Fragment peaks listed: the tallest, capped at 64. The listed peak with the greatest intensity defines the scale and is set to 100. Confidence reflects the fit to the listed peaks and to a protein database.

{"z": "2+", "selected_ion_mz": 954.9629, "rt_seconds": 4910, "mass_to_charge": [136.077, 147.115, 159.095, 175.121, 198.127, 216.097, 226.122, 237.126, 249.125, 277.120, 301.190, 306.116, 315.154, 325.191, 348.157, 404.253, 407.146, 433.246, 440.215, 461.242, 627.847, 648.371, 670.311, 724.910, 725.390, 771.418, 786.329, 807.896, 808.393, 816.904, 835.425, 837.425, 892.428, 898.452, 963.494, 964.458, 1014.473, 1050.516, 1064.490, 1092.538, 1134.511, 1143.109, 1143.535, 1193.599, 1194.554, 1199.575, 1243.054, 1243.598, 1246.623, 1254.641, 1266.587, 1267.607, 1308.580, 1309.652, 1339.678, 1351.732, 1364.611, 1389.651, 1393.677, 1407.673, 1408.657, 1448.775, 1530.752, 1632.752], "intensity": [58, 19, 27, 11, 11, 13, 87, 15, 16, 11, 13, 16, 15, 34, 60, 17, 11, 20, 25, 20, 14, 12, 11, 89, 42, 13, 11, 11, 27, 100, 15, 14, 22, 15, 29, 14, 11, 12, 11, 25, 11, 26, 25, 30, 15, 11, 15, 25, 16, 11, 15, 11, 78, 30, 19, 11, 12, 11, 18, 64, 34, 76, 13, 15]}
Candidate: FEPQVDTEAEDMISAVK, probability 0.99
Chemical formula: C82H129N19O31S | Calculated mass: 1907.8823 Da | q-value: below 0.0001 | Source protein: Tyrosine-protein kinase BAZ1B (BAZ1B, Q9UIG0) | Organism: Homo sapiens
What each peak is: 147.12: y1+; 404.25: y4+; 648.37: y6+; 892.43: y8+; 963.49: y9+; 1092.54: y10+; 1193.60: y11+; 1308.58: y12+; 1407.67: y13+; 1632.75: y15+; 816.90: y15++; 277.12: b2+; 1389.65: y13-H2O+; 807.90: y15-H2O++; 808.39: y15-NH3++; 249.13: a2+; 325.19: int. PQV; 440.22: int. PQVD; 670.31: int. PQVDTE

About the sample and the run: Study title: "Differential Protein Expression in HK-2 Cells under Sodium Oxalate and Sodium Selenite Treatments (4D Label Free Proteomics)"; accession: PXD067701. In terms of species, the sample is from Homo sapiens. Recorded for this sample: strain: HK-2; material: cells; treatment: sodium oxalate. Proteolytic enzyme: trypsin. Instrument: Q Exactive (fragmentation by HCD).